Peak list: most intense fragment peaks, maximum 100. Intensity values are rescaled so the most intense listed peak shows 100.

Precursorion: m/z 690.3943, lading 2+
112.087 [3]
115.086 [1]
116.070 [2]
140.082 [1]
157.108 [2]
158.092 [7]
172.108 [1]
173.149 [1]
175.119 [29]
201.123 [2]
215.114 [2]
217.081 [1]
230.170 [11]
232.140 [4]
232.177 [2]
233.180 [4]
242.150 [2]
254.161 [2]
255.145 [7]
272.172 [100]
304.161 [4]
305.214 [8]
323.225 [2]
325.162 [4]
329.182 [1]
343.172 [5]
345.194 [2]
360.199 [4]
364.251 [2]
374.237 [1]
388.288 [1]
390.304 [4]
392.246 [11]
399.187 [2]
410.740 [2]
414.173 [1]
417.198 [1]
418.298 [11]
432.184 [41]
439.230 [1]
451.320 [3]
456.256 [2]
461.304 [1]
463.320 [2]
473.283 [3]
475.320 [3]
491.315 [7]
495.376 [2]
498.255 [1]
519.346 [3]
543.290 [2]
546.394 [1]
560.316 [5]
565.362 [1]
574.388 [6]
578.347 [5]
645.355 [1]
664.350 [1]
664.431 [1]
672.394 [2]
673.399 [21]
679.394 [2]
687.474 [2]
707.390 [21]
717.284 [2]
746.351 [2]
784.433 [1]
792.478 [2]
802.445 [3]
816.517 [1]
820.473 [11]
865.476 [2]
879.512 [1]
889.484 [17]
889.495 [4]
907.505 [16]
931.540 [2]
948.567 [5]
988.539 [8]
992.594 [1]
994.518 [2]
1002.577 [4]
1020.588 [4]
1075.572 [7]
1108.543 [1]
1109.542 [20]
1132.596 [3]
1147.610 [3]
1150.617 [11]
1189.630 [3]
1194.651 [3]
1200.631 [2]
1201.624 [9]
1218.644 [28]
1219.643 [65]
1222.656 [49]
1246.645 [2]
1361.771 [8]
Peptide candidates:
1) (+304.21)-SVSELSLQGR	99%
Modified residues: a TMTpro tag on the N-terminus
Monoisotopic mass: 1378.7741 Da
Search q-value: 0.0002
Protein: Ras-interacting protein 1 (Rasip1, Q3U0S6)
Position in protein: 320-329
Taxon: Mus musculus
Order not shown by the fragments: none
Labelled peaks: imm(R-NH3) = 112.087, y1-H2O = 157.108, y1-NH3 = 158.092, y1 = 175.119, y2-NH3 = 215.114, y2 = 232.140, tag ion = 305.214, int. SLQ = 329.182, y3-NH3 = 343.172, y3 = 360.199, a1 = 364.251, b1 = 392.246, int. SELS = 417.198, y4-NH3 = 456.256, a2 = 463.320, y4 = 473.283, b2 = 491.315, y5-NH3 = 543.290, y5 = 560.316, b3 = 578.347, y6 = 673.399, a4 = 679.394, b4 = 707.390, y7-H2O = 784.433, a5 = 792.478, y7 = 802.445, b5 = 820.473, a6 = 879.512, b6-H2O = 889.495, b6 = 907.505, y9 = 988.539, a7 = 992.594, b7-H2O = 1002.577, b7 = 1020.588

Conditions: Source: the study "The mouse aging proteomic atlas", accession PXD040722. Material from Mus musculus was analysed. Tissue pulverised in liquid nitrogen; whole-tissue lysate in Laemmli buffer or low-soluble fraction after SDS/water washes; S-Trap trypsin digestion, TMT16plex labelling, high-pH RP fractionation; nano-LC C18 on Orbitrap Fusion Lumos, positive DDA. The sample: strain: C57BL/6J; genotype: wild type; mixed in run: ages 6, 15, 24 and 30 months. Digestion enzyme: trypsin. Acquisition was done on Orbitrap Fusion Lumos.